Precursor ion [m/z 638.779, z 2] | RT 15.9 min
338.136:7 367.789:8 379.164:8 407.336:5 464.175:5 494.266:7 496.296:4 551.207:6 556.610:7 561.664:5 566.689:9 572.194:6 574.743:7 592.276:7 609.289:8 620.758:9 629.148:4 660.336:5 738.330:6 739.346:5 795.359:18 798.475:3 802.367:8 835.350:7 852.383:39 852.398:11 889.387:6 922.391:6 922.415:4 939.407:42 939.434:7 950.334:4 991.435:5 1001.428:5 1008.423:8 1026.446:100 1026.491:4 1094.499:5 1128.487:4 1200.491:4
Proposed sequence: SYSSGGEDGYVR
Posterior probability: 90%
PTMs: none; Molecular formula: C53H77N15O22; Bonds covered: 7 of 11; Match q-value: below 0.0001; Protein match: Eukaryotic translation initiation factor 3 subunit I (EIF3I, Q5E966); Taxon: Bos taurus; Precursor neutral mass: 1275.543 Da; Residues the ladder does not order: S1-Y2, G9-R12
Annotated peaks:
338.136: b3
464.175: b5-H2O
494.266: y4
592.276: y5-NH3
609.289: y5
738.330: y6
795.359: y7
835.350: y8-NH3
852.383: y8
922.391: y9-NH3
939.407: y9
1008.423: y10-H2O
1026.446: y10

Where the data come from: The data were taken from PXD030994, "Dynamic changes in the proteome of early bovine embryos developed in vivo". organism=Bos taurus. Proteolysis was carried out with trypsin. Instrument = timsTOF Pro.